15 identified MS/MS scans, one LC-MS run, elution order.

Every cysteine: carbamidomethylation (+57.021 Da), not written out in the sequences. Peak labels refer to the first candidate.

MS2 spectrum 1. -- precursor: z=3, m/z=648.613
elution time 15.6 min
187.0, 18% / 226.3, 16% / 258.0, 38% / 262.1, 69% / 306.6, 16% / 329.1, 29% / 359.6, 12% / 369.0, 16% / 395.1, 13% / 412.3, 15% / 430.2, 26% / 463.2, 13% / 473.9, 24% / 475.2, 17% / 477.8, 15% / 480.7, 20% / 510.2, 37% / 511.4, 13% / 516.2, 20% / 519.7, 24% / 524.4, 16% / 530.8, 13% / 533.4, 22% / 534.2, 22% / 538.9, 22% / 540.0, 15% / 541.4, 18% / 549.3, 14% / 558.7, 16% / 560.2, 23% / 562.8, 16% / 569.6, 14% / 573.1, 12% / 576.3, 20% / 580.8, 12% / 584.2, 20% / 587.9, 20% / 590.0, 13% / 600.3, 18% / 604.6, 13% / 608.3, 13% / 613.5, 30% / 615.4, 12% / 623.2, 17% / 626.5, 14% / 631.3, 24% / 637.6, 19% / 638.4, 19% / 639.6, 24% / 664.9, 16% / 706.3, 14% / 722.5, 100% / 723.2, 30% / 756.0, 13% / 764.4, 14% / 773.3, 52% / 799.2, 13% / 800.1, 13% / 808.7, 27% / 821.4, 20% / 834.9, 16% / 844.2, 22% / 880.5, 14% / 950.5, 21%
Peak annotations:
y2: 262.1
y9^2: 558.7
y10^2: 623.2
y12^2: 722.5
y13^2: 773.3
b2: 187.0
b3: 258.0
b4: 329.1
Possible identities: {"ADAAATPTEEQDHETDSR": "99%"}
Formula: C76H118N24O36 | Cleavages seen: 8 of 17 | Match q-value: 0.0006 | Protein match: Flagellar hook-length control protein FliK (KEC54_03480, A0AAX3WGS5)

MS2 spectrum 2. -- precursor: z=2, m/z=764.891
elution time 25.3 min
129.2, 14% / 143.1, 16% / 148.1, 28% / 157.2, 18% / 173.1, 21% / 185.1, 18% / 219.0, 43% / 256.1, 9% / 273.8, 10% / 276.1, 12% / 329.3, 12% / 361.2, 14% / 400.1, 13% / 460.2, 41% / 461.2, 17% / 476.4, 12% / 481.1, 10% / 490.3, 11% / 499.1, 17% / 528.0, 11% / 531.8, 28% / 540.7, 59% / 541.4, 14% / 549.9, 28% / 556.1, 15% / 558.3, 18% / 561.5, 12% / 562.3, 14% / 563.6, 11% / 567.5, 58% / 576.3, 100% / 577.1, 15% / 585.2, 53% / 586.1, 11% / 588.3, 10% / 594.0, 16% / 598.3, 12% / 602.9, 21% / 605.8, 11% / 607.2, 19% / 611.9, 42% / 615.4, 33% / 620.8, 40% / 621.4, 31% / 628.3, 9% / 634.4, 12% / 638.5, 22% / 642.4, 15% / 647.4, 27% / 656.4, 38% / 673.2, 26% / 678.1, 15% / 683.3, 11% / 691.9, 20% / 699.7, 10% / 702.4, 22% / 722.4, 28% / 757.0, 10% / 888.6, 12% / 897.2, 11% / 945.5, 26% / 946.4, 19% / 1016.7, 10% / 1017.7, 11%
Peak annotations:
y2: 276.1
y4: 460.2
y5: 588.3
y7: 702.4
y8: 888.6
y9: 945.5
y10: 1016.7
b2: 185.1
b3: 256.1
y1-H2O: 129.2
a2: 157.2
y6-NH3 or y12-H2O^2: 628.3
y4 iso1: 461.2
y9 iso1: 946.4
Possible identities: {"LAAEQAGWGGKPSEK": "99%"}
Formula: C67H105N19O22 | Cleavages seen: 9 of 14 | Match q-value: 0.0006

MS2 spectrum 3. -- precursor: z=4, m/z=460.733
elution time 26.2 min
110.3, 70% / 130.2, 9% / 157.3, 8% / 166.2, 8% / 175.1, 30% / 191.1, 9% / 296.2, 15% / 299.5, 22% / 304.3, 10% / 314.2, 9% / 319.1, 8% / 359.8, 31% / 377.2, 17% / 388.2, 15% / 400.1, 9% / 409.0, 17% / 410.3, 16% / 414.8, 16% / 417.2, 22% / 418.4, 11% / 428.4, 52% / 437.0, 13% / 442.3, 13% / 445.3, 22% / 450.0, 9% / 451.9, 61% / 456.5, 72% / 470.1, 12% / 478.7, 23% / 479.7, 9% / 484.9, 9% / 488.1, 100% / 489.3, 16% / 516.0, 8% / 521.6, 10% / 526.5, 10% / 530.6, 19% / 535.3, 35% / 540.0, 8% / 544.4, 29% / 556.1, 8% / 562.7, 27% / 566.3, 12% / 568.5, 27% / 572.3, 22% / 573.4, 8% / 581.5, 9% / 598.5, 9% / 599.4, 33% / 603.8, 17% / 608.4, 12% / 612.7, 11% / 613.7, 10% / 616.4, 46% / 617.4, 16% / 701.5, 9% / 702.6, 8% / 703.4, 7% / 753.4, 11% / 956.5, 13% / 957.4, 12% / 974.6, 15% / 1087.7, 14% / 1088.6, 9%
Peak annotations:
y1: 175.1
y2: 304.3
y3: 417.2
y4: 488.1
y5: 616.4
y6: 753.4
y6^2: 377.2
y12^3: 516.0
y14^3: 568.5
b3: 296.2
b7^2: 437.0
b9^2: 544.4
b10^2: 612.7
b10^3: 409.0
b14^3: 556.1
y1-H2O: 157.3
y9-H2O^2: 540.0
b7-H2O^2: 428.4
b8-H2O^2: 478.7
b9-H2O^2: 535.3
b10-H2O^2: 603.8
b11^3 or b4: 451.9
precursor-H2O^4: 456.5
imm(H): 110.3
y5 iso1: 617.4
Possible identities: {"HTGREYETIHQALER": "99%"}
Formula: C78H122N26O26 | Cleavages seen: 9 of 14 | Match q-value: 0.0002 | Protein match: ATP-dependent Clp protease proteolytic subunit (clpP, A9W5F5)

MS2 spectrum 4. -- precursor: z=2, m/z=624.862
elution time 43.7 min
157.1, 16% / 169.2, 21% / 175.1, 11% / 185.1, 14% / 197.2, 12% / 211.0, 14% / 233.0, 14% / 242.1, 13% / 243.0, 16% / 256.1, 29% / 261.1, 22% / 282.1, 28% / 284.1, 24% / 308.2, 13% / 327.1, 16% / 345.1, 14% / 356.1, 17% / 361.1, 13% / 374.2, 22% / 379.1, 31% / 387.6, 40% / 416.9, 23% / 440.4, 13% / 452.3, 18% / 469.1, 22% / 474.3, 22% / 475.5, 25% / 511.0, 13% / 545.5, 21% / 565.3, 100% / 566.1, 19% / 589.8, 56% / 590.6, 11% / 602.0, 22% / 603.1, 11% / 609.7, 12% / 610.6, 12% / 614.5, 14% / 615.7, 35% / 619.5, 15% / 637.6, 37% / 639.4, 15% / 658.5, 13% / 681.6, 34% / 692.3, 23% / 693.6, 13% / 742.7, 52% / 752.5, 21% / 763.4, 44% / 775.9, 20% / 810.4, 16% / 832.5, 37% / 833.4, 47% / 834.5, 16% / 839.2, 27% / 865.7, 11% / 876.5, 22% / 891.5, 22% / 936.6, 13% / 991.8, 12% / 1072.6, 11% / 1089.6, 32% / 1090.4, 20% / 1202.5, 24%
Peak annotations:
y1: 175.1
y4: 374.2
y7: 681.6
y8: 752.5
y9: 865.7
y10: 936.6
y13^2: 589.8
b2: 185.1
b3: 242.1
a2 or y1-H2O: 157.1
y4-H2O or a5: 356.1
precursor-H2O^2: 615.7
Possible identities: {"ALGAALAGLHAAGR": "90%"}
Formula: C54H93N19O15 | Cleavages seen: 9 of 13 | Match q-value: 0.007 | Protein match: Homoserine kinase (thrB, A0A2N9AR98)

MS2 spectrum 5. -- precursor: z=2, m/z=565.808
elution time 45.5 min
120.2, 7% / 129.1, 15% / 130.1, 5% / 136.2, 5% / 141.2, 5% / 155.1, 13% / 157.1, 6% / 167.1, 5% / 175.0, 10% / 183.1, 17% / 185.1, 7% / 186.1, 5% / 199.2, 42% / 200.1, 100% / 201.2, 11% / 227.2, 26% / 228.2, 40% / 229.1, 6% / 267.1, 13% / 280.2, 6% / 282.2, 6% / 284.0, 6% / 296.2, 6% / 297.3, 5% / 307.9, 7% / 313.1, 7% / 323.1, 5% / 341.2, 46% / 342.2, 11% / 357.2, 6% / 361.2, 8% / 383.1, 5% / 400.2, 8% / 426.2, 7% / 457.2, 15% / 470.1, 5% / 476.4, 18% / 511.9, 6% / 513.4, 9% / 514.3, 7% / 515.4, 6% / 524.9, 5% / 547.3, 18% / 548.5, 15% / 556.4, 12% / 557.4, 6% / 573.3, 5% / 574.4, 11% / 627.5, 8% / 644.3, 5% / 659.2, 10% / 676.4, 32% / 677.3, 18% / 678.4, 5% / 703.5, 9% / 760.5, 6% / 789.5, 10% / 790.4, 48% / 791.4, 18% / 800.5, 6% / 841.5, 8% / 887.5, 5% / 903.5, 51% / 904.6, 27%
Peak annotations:
y5: 574.4
y6: 703.5
y7: 790.4
y8: 903.5
b2: 228.2
b3: 341.2
b7: 800.5
y1-H2O: 129.1
a2: 200.1
y7 iso1: 791.4
y8 iso1: 904.6
Possible identities: {"NLLSEENLAK": "98%"}
Formula: C48H83N13O18 | Cleavages seen: 5 of 9 | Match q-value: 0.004

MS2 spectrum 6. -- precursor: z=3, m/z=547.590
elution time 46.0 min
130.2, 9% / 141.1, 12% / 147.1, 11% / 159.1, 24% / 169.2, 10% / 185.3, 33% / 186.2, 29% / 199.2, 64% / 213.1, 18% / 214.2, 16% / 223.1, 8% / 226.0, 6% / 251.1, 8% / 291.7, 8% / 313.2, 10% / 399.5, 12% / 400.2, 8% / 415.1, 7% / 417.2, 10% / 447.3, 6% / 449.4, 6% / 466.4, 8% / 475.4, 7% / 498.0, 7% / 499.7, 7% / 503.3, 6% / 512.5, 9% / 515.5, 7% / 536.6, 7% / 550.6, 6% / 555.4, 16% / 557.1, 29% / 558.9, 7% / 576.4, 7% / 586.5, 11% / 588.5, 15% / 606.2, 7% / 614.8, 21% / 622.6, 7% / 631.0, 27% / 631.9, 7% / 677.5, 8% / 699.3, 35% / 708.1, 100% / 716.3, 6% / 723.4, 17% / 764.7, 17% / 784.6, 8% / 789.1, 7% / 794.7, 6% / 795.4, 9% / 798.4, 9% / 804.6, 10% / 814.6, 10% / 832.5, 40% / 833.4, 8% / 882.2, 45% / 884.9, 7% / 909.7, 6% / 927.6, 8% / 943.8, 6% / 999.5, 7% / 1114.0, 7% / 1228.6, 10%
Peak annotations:
y1: 147.1
y4: 417.2
y7: 798.4
y8: 927.6
y9^2: 499.7
y10^2: 557.1
y11: 1228.6
y11^2: 614.8
y12^2: 708.1
y13^2: 764.7
y1-NH3: 130.2
a2: 199.2
y12-NH3^2 or y12-H2O^2: 699.3
imm(W): 159.1
Possible identities: {"ILWDDAEHDENGVK": "99%"}
Formula: C71H105N19O26 | Cleavages seen: 9 of 13 | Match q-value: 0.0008

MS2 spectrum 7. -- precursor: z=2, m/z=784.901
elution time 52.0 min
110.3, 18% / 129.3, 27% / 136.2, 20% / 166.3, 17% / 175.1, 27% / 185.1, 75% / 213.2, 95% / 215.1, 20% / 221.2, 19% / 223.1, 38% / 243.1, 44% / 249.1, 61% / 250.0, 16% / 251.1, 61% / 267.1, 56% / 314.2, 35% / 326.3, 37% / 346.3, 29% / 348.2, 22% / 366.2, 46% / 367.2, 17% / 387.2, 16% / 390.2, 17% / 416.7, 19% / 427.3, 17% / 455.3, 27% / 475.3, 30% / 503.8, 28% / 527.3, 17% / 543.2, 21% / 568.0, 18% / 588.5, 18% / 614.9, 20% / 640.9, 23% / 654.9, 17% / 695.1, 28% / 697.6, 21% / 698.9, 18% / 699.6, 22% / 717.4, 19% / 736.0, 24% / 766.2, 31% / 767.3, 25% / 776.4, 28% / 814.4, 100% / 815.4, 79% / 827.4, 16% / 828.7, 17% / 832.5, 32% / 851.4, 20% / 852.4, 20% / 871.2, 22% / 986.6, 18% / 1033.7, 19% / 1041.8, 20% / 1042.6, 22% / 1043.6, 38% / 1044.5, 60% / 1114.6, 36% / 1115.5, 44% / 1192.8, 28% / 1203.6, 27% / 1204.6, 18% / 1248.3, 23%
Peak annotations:
y1: 175.1
y4: 475.3
y5: 588.5
y6: 717.4
y7: 814.4
y9: 986.6
y10: 1043.6
y11: 1114.6
b2: 213.2
b3: 326.3
b4: 455.3
b9: 852.4
y3-NH3: 387.2
a2: 185.1
a4: 427.3
Possible identities: {"VILEAGGDPELANDR": "99%"}
Formula: C66H109N19O25 | Cleavages seen: 10 of 14 | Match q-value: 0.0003

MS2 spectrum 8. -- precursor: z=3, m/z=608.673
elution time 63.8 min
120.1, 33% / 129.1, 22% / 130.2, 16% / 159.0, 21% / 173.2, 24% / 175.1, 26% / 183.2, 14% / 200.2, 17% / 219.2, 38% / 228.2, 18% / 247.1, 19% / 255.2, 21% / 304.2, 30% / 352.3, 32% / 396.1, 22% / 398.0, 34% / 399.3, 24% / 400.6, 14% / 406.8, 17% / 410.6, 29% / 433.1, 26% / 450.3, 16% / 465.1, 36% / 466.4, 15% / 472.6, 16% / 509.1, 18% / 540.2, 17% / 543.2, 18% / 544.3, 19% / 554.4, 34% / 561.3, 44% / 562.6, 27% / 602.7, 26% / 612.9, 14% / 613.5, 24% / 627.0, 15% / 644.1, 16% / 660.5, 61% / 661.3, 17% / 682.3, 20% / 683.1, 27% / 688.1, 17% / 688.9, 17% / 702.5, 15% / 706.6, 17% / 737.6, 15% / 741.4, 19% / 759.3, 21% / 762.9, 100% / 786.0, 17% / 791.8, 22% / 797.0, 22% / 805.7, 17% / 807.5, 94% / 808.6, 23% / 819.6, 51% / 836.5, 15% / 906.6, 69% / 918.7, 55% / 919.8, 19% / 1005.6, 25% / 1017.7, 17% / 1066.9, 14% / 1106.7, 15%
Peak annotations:
y1: 175.1
y2: 304.2
y3: 433.1
y4: 561.3
y5: 660.5
y6: 807.5
y7: 906.6
y8: 1005.6
y14^2: 805.7
b3: 352.3
b4: 465.1
b5: 562.6
b8: 819.6
b8^2: 410.6
b9: 918.7
b10: 1017.7
y4-H2O: 543.2
b7-H2O: 702.5
imm(F): 120.1
y5 iso1: 661.3
y6 iso1: 808.6
b9 iso1: 919.8
Possible identities: {"ITHIPTGVVVFVQEER": "99%"}
Formula: C83H134N22O24 | Cleavages seen: 12 of 15 | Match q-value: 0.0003 | Protein match: Peptide chain release factor 1 (prfA, A9W1A4)

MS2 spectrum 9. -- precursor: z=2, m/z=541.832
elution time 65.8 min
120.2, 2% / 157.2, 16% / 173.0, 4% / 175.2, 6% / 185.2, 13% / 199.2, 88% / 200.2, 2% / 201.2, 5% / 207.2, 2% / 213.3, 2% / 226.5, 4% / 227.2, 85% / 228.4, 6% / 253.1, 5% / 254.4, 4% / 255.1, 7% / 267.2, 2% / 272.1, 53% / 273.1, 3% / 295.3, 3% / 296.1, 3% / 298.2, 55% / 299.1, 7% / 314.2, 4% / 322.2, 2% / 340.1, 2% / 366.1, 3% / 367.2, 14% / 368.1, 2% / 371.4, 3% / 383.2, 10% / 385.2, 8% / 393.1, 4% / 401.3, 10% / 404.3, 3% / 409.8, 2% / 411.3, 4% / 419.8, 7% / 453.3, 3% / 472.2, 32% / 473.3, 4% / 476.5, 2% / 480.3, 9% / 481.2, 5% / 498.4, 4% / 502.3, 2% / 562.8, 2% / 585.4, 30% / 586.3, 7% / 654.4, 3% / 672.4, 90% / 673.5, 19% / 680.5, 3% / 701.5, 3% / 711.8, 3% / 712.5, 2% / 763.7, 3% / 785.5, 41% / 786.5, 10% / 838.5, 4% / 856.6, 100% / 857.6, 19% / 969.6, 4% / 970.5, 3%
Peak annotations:
y1: 175.2
y2: 272.1
y3: 401.3
y4: 472.2
y5: 585.4
y6: 672.4
y7: 785.5
y8: 856.6
y9: 969.6
b2: 227.2
b3: 298.2
b4: 411.3
b5: 498.4
y1-H2O: 157.2
y3-H2O: 383.2
y6-H2O: 654.4
y8-H2O: 838.5
b5-H2O: 480.3
a2: 199.2
y4 iso1: 473.3
y5 iso1: 586.3
y6 iso1: 673.5
y7 iso1: 786.5
y8 iso1: 857.6
y9 iso1: 970.5
Possible identities: {"LLALSLAEPR": "99%"}
Formula: C49H87N13O14 | Cleavages seen: 9 of 9 | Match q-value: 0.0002

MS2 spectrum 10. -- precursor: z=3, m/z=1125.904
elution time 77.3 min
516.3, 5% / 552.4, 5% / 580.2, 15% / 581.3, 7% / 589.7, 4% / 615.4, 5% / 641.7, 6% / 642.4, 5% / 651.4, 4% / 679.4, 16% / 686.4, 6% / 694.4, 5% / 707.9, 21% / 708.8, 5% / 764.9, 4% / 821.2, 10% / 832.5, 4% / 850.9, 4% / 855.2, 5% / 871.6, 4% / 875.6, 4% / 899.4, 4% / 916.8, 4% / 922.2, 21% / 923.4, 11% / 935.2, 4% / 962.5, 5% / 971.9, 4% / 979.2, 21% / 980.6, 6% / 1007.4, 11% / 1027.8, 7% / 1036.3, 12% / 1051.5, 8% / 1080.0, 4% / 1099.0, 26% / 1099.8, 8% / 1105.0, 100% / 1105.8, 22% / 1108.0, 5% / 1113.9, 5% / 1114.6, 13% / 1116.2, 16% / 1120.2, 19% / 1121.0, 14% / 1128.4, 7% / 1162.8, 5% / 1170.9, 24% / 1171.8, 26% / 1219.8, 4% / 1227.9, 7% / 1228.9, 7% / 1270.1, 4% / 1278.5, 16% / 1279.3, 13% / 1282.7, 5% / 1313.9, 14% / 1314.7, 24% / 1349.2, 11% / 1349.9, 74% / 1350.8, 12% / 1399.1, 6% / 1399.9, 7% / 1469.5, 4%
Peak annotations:
y13^2: 764.9
y18^2: 979.2
y22^2: 1170.9
y24^2: 1278.5
y26^2: 1349.2
b5: 580.2
b8: 821.2
b9: 922.2
b10: 1036.3
b26-H2O^2 or y25^2: 1313.9
b5 iso1: 581.3
b9 iso1: 923.4
Possible identities: {"[-17.0265]-QIAM[+15.9949]HVAATNPTALDASGVDQAVVERESNILR": "90%"}
Formula: C142H235N43O50S | Cleavages seen: 7 of 31 | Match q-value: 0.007 | Protein match: Elongation factor Ts (tsf, A9W4G4)

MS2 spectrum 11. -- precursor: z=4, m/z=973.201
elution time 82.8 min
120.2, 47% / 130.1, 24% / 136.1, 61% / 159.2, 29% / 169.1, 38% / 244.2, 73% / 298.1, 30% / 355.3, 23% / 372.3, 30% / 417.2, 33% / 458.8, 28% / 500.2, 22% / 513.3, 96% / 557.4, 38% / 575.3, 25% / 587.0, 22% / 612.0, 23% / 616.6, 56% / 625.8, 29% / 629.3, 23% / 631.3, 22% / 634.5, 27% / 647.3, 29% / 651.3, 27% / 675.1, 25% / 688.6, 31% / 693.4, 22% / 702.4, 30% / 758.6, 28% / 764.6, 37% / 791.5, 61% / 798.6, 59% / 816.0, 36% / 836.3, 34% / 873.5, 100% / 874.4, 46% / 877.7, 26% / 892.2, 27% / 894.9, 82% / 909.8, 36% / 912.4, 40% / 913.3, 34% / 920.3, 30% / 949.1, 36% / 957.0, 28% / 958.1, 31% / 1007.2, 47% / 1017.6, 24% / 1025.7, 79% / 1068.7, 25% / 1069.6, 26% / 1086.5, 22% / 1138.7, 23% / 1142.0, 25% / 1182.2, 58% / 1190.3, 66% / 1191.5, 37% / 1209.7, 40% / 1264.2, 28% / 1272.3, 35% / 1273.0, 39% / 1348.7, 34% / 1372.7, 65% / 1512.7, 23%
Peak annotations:
y2: 244.2
y3: 372.3
y5: 629.3
y6: 758.6
y7: 873.5
y21^2: 1142.0
y22^2: 1190.3
b10^2: 625.8
b11: 1348.7
b11^2: 675.1
y1-NH3: 130.1
y3-NH3: 355.3
y4 or b8^2: 500.2
b9-H2O or y9-H2O: 1068.7
y9-NH3 or b9-NH3: 1069.6
y9 or b9: 1086.5
imm(F): 120.2
imm(Y): 136.1
imm(W): 159.2
y7 iso1: 874.4
Possible identities: {"VVGHAWYWSYVYPAEGDKGGFTFDANVDEEQQPK": "90%"}
Formula: C180H245N43O55 | Cleavages seen: 9 of 33 | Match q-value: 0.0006 | Protein match: Cytochrome c oxidase subunit 2 (Mchl_3587, B7KVJ9)

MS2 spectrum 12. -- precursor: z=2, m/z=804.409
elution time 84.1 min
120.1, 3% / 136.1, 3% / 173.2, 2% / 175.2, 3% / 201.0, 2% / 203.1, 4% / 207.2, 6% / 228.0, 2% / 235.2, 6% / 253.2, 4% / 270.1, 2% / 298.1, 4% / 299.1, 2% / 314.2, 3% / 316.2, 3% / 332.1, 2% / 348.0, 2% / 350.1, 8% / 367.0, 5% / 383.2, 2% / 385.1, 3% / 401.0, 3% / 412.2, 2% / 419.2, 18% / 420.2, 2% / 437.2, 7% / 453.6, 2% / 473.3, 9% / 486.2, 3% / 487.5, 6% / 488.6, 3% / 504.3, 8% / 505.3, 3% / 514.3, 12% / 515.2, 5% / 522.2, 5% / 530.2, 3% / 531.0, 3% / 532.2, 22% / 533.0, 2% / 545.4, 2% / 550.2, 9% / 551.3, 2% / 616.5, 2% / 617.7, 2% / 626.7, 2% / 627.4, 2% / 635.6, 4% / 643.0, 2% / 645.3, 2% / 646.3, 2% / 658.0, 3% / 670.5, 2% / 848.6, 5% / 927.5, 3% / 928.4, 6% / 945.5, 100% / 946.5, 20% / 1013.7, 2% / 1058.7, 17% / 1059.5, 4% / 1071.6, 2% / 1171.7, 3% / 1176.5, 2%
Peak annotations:
y1: 175.2
y4: 545.4
y5: 616.5
y8: 945.5
y8^2: 473.3
y9: 1058.7
y10: 1171.7
b2: 235.2
b3: 350.1
b4: 437.2
b5: 550.2
y2-H2O: 270.1
y8-H2O: 927.5
y8-NH3: 928.4
b3-H2O: 332.1
b4-H2O: 419.2
b5-H2O: 532.2
b6-H2O: 645.3
a2: 207.2
a5: 522.2
imm(F): 120.1
b4-H2O iso1: 420.2
b5 iso1: 551.3
y8 iso1: 946.5
y9 iso1: 1059.5
Possible identities: {"SFDSIIPTMAEQIR": "98%"}
Formula: C70H114N18O23S | Cleavages seen: 8 of 13 | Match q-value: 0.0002

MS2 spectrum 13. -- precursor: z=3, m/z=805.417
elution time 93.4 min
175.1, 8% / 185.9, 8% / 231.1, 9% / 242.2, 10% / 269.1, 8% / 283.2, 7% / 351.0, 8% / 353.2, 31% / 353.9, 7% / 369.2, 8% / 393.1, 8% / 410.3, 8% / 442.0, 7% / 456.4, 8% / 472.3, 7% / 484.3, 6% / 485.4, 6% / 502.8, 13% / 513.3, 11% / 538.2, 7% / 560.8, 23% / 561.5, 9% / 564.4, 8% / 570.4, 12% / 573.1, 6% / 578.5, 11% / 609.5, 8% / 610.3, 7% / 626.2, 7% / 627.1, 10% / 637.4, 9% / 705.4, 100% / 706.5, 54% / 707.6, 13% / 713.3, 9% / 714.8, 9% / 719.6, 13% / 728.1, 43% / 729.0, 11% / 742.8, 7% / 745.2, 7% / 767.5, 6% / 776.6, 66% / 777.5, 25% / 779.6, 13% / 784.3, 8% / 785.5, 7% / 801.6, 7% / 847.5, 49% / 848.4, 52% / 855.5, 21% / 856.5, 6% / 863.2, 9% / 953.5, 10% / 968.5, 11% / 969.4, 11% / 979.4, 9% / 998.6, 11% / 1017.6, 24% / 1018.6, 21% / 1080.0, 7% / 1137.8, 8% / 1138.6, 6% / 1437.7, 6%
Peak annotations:
y1: 175.1
y6: 705.4
y6^2: 353.2
y7: 776.6
y8: 847.5
y10: 1017.6
b7: 713.3
b9: 855.5
b10: 968.5
b15^2: 728.1
b4-H2O: 369.2
b5-H2O: 484.3
b8-NH3: 767.5
b15-NH3: 1437.7
b8 or b16^2: 784.3
y6 iso1: 706.5
y7 iso1: 777.5
b9 iso1: 856.5
Possible identities: {"LDGTDPNAALTSLQGLAAPTNAFR": "90%"}
Formula: C104H168N30O36 | Cleavages seen: 9 of 23 | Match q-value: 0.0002

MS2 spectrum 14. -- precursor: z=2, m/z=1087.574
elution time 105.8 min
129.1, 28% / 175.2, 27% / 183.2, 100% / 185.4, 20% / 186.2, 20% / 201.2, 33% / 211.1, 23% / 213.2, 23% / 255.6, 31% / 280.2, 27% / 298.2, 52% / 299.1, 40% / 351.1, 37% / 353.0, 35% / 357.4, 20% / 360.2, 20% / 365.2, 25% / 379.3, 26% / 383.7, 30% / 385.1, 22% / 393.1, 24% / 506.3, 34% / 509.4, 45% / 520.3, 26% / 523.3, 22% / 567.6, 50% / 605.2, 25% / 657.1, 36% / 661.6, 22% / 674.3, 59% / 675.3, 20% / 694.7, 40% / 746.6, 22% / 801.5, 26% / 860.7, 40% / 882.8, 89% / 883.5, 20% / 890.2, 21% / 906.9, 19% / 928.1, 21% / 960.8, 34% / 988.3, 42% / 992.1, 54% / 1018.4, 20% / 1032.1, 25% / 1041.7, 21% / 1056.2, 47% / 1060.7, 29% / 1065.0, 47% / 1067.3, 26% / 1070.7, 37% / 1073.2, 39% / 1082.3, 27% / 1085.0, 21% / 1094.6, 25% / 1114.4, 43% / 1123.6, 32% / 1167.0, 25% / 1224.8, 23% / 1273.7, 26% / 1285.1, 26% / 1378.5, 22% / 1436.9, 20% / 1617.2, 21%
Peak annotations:
y3: 351.1
y6: 674.3
y16^2: 882.8
b2: 201.2
b3: 298.2
b12: 1224.8
y9-H2O: 1060.7
b2-H2O: 183.2
b3-H2O: 280.2
b4-H2O: 393.1
y6 iso1: 675.3
Possible identities: {"EAPLPAESTLSQEFPLLGKF": "90%"}
Formula: C101H156N22O31 | Cleavages seen: 6 of 19 | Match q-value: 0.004 | Protein match: Response regulator (BK022_16090, A0A1S1P436)

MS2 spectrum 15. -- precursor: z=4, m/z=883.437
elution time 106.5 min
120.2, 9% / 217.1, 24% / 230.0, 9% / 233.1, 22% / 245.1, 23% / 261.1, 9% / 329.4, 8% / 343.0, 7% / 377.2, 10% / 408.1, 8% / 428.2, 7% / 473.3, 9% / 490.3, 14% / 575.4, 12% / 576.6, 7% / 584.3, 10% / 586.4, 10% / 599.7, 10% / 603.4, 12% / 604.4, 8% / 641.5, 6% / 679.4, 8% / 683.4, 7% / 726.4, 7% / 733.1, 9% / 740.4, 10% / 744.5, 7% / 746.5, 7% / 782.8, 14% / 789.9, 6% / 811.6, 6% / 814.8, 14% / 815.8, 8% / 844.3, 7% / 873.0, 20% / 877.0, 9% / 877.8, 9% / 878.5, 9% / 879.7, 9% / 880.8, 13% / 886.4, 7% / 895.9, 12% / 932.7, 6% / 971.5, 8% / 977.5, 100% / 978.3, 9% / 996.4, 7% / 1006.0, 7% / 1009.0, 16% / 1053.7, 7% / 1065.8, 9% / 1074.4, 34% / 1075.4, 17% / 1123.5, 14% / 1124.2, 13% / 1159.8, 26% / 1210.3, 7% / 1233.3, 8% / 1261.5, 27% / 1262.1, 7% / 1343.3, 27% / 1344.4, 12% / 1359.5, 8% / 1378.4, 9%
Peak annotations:
y6: 726.4
y9: 1053.7
y18^2: 1074.4
y19^2: 1123.5
y22^2: 1261.5
b2: 261.1
b4: 490.3
b5: 603.4
b4-NH3: 473.3
b6-NH3: 683.4
a2: 233.1
a5: 575.4
imm(F): 120.2
Possible identities: {"FIDNIPFYGFAVMCIDHPIVQDLVGHIEDR": "90%"}
Formula: C162H240N40O45S2 | Cleavages seen: 8 of 29 | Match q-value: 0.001 | Protein match: UDP-N-acetylmuramate--L-alanine ligase (murC, A9VWV4)

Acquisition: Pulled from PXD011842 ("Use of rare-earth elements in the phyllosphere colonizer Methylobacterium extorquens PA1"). The sample was taken from Methylorubrum extorquens PA1. Experimental condition: strain: PA1; material: bacterial cells. Proteins were subjected to digestion with trypsin. The instrument was Orbitrap Fusion, and the fragmentation method was HCD. Fragment masses are of low resolution, good to about 0.5 m/z.